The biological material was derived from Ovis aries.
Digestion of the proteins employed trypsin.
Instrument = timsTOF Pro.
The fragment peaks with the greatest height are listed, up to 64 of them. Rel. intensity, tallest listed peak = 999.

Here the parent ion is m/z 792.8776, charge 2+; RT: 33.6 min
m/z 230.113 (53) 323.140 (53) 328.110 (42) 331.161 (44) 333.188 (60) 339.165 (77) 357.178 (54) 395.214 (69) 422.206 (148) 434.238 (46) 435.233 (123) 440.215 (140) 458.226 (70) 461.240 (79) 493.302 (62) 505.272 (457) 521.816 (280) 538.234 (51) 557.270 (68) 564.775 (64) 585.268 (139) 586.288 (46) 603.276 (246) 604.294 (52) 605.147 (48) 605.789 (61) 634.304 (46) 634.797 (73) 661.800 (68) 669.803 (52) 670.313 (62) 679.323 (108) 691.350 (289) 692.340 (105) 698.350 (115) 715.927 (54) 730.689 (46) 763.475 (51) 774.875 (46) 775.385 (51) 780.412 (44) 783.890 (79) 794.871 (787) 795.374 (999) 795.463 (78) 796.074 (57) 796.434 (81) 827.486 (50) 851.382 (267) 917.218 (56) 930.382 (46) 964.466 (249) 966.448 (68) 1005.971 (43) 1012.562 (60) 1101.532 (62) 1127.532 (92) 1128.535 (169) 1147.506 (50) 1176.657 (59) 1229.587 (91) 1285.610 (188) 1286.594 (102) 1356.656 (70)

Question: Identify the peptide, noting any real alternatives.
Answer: EVAGTYLC[+57.0215]WATSAR 99%

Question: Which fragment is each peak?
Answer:
230.113 internal AGT
331.161 internal ATSA
333.188 y3
339.165 b4-18
357.178 b4
434.238 y4
440.215 b5-18
458.226 b5
505.272 y5
538.234 internal TYLC[+57.0215]
603.276 b6-18
605.789 y10-18(2+)
634.304 y11-18(2+)
634.797 y11-17(2+)
670.313 y12-17(2+)
691.350 y6
851.382 y7
964.466 y8
1127.532 y9
1285.610 y11
1356.656 y12